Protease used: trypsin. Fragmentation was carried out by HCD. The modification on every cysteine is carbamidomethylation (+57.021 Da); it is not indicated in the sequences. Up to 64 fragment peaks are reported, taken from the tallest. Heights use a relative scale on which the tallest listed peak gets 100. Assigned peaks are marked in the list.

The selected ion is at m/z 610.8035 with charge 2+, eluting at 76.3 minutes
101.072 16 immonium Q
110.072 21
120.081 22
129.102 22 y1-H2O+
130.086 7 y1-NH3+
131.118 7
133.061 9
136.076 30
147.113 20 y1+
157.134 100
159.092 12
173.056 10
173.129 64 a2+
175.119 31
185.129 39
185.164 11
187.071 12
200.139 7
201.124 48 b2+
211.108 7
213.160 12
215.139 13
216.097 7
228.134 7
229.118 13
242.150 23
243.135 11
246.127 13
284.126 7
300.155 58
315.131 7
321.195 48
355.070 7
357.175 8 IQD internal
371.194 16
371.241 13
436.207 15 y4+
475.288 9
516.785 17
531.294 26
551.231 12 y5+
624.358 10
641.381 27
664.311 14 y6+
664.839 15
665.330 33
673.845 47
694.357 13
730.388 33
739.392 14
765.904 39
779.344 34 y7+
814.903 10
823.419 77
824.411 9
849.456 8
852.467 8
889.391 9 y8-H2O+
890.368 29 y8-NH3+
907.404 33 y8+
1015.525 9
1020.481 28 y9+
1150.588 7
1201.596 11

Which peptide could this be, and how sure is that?
SLIQDLDSSDK
Certainty: very strong
Other contenders: -